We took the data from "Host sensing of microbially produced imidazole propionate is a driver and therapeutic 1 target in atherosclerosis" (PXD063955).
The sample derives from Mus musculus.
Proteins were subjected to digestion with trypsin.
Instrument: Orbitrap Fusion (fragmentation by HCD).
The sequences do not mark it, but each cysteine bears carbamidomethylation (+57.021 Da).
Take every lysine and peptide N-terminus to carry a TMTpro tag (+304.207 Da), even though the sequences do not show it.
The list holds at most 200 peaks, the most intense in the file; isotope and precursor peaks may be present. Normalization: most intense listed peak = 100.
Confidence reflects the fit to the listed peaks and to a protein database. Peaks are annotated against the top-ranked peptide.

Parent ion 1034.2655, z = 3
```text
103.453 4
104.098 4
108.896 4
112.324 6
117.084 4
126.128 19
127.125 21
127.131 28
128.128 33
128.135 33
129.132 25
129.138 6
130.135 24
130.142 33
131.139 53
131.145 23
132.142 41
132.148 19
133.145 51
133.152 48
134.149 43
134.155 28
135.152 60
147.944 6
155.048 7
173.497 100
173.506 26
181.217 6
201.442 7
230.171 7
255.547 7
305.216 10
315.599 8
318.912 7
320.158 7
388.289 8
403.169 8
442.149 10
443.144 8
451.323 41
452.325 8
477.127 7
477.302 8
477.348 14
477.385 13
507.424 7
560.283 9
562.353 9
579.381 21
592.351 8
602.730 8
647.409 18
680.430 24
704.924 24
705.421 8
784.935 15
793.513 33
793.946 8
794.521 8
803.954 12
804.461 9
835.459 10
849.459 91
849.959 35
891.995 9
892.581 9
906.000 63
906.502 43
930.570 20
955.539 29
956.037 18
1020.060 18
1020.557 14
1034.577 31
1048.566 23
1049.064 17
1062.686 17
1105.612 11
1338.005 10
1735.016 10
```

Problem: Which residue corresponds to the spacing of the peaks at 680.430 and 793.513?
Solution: Gap 113.083: leucine or isoleucine (L/I), residue mass 113.084.

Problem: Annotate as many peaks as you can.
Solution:
mz,ion
451.323,y1 +K
579.381,y2 +Q
680.430,y3 +T
793.513,y4 +L
892.581,y5 +V
1062.686,y7 +GL
647.409,b7^2+
704.924,b8^2+ +D
784.935,b9^2+ +C
849.459,b10^2+ +E
906.000,b11^2+ +L
955.539,b12^2+ +V
1020.060,b13^2+ +E
1048.566,b14^2+ +G
562.353,y2-NH3
403.169,internal CEL
305.216,tag ion
126.128,tag reporter
127.125,tag reporter
127.131,tag reporter
128.128,tag reporter
128.135,tag reporter
129.132,tag reporter
129.138,tag reporter
130.135,tag reporter
130.142,tag reporter
131.139,tag reporter
131.145,tag reporter
132.142,tag reporter
132.148,tag reporter
133.145,tag reporter
133.152,tag reporter
134.149,tag reporter
134.155,tag reporter
135.152,tag reporter
452.325,y1 iso1
705.421,b8^2+ iso1
794.521,y4 iso1
849.959,b10^2+ iso1
906.502,b11^2+ iso1
956.037,b12^2+ iso1
1020.557,b13^2+ iso1
1049.064,b14^2+ iso1

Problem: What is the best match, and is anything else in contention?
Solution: KLGGTIDDCELVEGLVLTQK
Assignment confidence: near certain, 99%

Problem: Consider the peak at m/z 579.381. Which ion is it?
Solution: At m/z 579.381: y2, corresponding to the last 2 residues (QK), charge 1+.